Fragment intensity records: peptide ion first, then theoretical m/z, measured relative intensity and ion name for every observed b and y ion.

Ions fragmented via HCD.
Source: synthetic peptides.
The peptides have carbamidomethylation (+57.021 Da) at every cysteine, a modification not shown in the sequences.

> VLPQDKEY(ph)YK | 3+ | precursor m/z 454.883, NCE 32
147.113 23 (y1+)
213.160 20 (b2+)
310.176 11 (y2+)
405.675 2 (y5++)
463.189 5 (y6++)
527.218 3 (y7++)
553.206 26 (y3+)
553.298 1 (b5+)
575.744 100 (y8++)
632.286 4 (y9++)
682.248 10 (y4+)
810.343 14 (y5+)
925.370 26 (y6+)
1053.429 3 (y7+)

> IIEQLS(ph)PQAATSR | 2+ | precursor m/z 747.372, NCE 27
175.119 12 (y1+)
227.175 51 (b2+)
262.151 16 (y2+)
356.218 19 (b3+)
363.199 28 (y3+)
434.236 25 (y4+)
484.277 39 (b4+)
505.273 25 (y5+)
505.737 8 (y9++)
569.766 16 (y10++)
597.361 13 (b5+)
633.331 8 (y6+)
634.288 15 (y11++)
690.830 8 (y12++)
730.384 100 (y7+)
897.383 54 (y8+)
1010.467 43 (y9+)
1267.568 23 (y11+)

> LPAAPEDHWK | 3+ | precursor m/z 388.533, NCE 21
211.144 6 (b2+)
235.629 2 (y3++)
293.143 6 (y4++)
333.192 4 (y2+)
406.190 42 (y6++)
441.709 10 (y7++)
470.251 4 (y3+)
477.227 17 (y8++)
525.754 100 (y9++)
585.278 2 (y4+)
811.373 23 (y6+)
882.410 10 (y7+)
953.448 4 (y8+)

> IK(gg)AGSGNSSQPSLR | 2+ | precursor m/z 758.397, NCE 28
175.119 4 (y1+)
356.229 15 (b2+)
375.235 2 (y3+)
427.266 10 (b3+)
472.288 26 (y4+)
484.288 1 (b4+)
571.320 3 (b5+)
600.346 3 (y5+)
687.378 4 (y6+)
701.855 25 (y13++)
742.384 2 (b7+)
774.410 6 (y7+)
888.453 3 (y8+)
916.448 2 (b9+)
945.475 12 (y9+)
1032.507 7 (y10+)
1044.507 9 (b10+)
1089.528 38 (y11+)
1160.565 100 (y12+)

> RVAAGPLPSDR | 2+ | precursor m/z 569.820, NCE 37
175.119 100 (y1+)
256.177 3 (b2+)
276.666 4 (b6++)
290.146 5 (y2+)
327.214 3 (b3+)
398.251 4 (b4+)
455.272 25 (b5+)
474.231 16 (y4+)
587.315 2 (y5+)
665.409 50 (b7+)
684.367 10 (y6+)
741.389 15 (y7+)
812.426 12 (y8+)
849.494 4 (b9+)
883.463 33 (y9+)
964.521 48 (b10+)
982.532 33 (y10+)

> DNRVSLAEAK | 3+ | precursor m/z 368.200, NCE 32
147.113 67 (y1+)
193.593 13 (b3++)
209.618 3 (y4++)
218.150 100 (y2+)
230.077 5 (b2+)
286.643 4 (b5++)
347.193 17 (y3+)
386.178 63 (b3+)
418.230 80 (y4+)
437.261 6 (y8++)
485.247 23 (b4+)
531.314 17 (y5+)
572.279 37 (b5+)
618.346 12 (y6+)
685.363 8 (b6+)

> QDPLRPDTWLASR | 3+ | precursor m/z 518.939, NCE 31
175.119 6 (y1+)
223.640 1 (y4++)
244.093 6 (b2+)
262.151 4 (y2+)
333.188 23 (y3+)
446.272 23 (y4+)
473.243 1 (y8++)
551.294 5 (y9++)
607.836 5 (y10++)
632.352 6 (y5+)
656.362 100 (y11++)
713.875 8 (y12++)
733.399 8 (y6+)
848.426 1 (y7+)
945.479 7 (y8+)

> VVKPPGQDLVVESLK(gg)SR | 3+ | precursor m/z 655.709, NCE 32
175.119 10 (y1+)
199.144 17 (b2+)
262.151 14 (y2+)
411.229 17 (b8++)
467.771 7 (b9++)
504.289 29 (y3+)
517.306 5 (b10++)
617.373 21 (y4+)
704.405 71 (y5+)
706.425 4 (b7+)
771.418 9 (y13++)
819.944 76 (y14++)
821.452 29 (b8+)
833.448 97 (y6+)
883.992 19 (y15++)
932.516 100 (y7+)
933.526 33 (y16++)
934.536 39 (b9+)
1031.584 29 (y8+)
1033.604 21 (b10+)
1144.668 6 (y9+)
1259.695 4 (y10+)

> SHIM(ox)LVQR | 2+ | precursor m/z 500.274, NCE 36
175.119 13 (y1+)
225.098 100 (b2+)
303.178 4 (y2+)
338.182 16 (b3+)
402.246 7 (y3+)
456.758 6 (y7++)
485.218 4 (b4+)
515.330 12 (y4+)
662.365 14 (y5+)
775.449 15 (y6+)